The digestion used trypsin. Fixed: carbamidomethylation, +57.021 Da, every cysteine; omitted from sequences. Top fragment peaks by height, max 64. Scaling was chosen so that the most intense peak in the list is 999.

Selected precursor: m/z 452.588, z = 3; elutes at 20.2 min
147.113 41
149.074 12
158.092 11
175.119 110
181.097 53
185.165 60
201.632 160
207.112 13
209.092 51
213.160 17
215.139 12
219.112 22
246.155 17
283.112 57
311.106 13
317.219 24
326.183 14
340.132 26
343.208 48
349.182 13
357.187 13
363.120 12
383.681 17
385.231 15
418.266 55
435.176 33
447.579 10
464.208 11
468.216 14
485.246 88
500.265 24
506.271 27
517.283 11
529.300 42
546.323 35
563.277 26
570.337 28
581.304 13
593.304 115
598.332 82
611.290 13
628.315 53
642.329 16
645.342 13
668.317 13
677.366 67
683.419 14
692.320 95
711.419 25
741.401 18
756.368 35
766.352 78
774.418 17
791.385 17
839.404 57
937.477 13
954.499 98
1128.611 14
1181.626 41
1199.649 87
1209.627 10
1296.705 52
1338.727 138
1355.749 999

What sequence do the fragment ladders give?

In neutral form, the 3+ precursor at m/z 452.588 has a mass of 1354.742 Da.

In the y series, reading runs from the C-terminus and begins at water plus a proton (19.018):
y1 175.119: +156.101 = R
y? 517.283: +342.164 = tentatively R + W, order unknown
y? 645.342: +128.059 = Q
y? 1128.611: +483.269 = a gap of unknown composition
y? 1199.649: +71.038 = A
Remainder from the last y ion to MH+: 156.10 = R

Series: b; read from: N-terminus; start: a proton (1.007):
b? 357.187: +356.180 = a gap of unknown composition
b? 485.246: +128.059 = Q
b? 598.332: +113.086 = L/I
b? 711.419: +113.087 = L/I
b? 954.499: +243.080 = tentatively D + Q, or E + N, order unknown
Remainder from the last b ion to MH+ minus water: 383.24 = a gap of unknown composition

From b 357.187, y 1128.611 and the neutral mass: 129.04 = E
From b 954.499, y 517.283 and the neutral mass: 115.03 = D
From b 954.499, y 175.119 and the neutral mass: 227.14 = tentatively A + R, or L/I + N, or Q + V, order unknown

What the steps support is RAEQLLQD<gap 227.14>R; they leave the rest open. L is written for L/I.

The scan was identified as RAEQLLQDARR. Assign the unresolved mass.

227.14 Da is AR, whose residues add up to 227.138.
Total: 1354.743 Da calculated, 1354.742 Da from the precursor.

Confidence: 99%
Ions assigned: y(1)+ (175.119) | y(3)++ (201.632) | y(4)+ (517.283) | y(5)+ (645.342) | y(9)+ (1128.611) | y(10)+ (1199.649) | b(3)+ (357.187) | b(4)+ (485.246) | b(5)+ (598.332) | b(6)+ (711.419) | b(8)+ (954.499) | y(1)-NH3+ (158.092) | y(3)-NH3+ (385.231) | y(5)-NH3+ (628.315) | y(6)-NH3+ (741.401) | b(4)-NH3+ (468.216) | b(5)-NH3+ (581.304) | b(8)-NH3+ (937.477) | a(5)+ (570.337) | a(6)+ (683.419) | prec+ (1355.749)
Further peaks fit a co-eluting peptide: LVEVDSSR/2 at m/z 452.74, with b(2)+ (213.160) | y(3)+ (349.182) | y(4)+ (464.208) | y(5)+ (563.277) | y(6)+ (692.320) | y(7)+ (791.385)